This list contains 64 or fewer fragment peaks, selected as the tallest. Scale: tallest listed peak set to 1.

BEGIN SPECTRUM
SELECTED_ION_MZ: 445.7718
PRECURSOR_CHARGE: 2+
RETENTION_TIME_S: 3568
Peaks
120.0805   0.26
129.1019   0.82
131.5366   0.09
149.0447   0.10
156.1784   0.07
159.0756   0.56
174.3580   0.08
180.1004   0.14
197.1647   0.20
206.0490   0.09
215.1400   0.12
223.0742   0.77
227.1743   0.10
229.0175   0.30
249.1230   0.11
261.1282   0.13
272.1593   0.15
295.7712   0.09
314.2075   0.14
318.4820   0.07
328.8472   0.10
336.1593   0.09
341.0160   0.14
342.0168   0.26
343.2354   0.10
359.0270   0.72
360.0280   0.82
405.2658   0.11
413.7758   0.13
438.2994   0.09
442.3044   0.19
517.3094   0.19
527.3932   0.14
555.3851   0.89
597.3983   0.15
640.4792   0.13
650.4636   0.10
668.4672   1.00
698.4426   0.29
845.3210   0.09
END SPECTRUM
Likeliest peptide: KTLVLLM[Oxidation]G (confidence 0.99)
PTMs: oxidation on M7
Calculated mass: 889.5307 Da
Share of listed intensity explained: 48%
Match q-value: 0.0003
Protein: Profilin-1 (PFN1, P07737)
Protein's organism: Homo sapiens
Stretches of unproven order: K1-L3, M7-G8
Peak annotations: 223.0742 [y(2)] | 336.1593 [y(3)] | 343.2354 [b(3)] | 442.3044 [b(4)] | 555.3851 [b(5)] | 668.4672 [b(6)] | 159.0756 [y(2)-CH4SO] | 272.1593 [y(3)-CH4SO] | 597.3983 [y(6)-CH4SO] | 698.4426 [y(7)-CH4SO] | 650.4636 [b(6)-H2O] | 527.3932 [a(5)] | 640.4792 [a(6)] | 413.7758 [precursor-CH4SO 2+] | 314.2075 [TLV internal]

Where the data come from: Source species: Homo sapiens. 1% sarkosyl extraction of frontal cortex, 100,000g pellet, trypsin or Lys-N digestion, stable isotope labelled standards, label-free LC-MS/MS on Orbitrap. Recorded for this sample: material: frontal cortex; clinical group: Alzheimer's disease. Proteolytic enzyme: Lys-N. Instrument: Orbitrap Eclipse (fragmentation by HCD).